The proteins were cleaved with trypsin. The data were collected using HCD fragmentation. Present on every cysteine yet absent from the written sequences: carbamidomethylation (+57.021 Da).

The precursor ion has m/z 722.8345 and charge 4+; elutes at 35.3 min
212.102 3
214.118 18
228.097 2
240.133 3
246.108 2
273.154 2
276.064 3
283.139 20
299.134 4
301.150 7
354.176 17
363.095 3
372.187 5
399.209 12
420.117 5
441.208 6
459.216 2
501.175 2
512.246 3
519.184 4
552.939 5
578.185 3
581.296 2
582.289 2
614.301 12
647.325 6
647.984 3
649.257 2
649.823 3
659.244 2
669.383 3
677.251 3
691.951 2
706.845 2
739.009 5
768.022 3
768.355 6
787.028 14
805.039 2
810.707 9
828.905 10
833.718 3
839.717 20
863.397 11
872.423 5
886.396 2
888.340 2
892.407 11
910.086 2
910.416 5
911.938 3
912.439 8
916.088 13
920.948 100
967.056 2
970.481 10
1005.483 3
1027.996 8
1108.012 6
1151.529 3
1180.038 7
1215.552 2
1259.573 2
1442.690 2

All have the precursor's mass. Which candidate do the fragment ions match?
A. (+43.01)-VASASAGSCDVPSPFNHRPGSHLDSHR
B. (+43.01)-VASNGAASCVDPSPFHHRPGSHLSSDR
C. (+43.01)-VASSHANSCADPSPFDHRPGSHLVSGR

The answer is A, (+43.01)-VASASAGSCDVPSPFNHRPGSHLDSHR.

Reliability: 0.99
Identified fragments: 399.21: y(3)+, 1005.48: y(9)+, 581.30: y(10)++, 649.82: y(11)++, 706.85: y(12)++, 828.91: y(14)++, 552.94: y(14)+++, 872.42: y(15)++, 920.95: y(16)++, 614.30: y(16)+++, 970.48: y(17)++, 647.33: y(17)+++, 1028.00: y(18)++, 1108.01: y(19)++, 739.01: y(19)+++, 1151.53: y(20)++, 768.02: y(20)+++, 1180.04: y(21)++, 787.03: y(21)+++, 1215.55: y(22)++, 810.71: y(22)+++, 839.72: y(23)+++, 863.40: y(24)+++, 892.41: y(25)+++, 916.09: y(26)+++, 214.12: b(2)+, 301.15: b(3)+, 372.19: b(4)+, 459.22: b(5)+, 911.94: y(16)-H2O++, 912.44: y(16)-NH3++, 283.14: b(3)-H2O+, 354.18: b(4)-H2O+, 441.21: b(5)-H2O+, 512.25: b(6)-H2O+, 273.15: a(3)+, 228.10: int SAS-H2O, 246.11: int SAS, 276.06: int CD, 363.10: int SCD, 420.12: int GSCD, 768.36: y(20)+++ M+1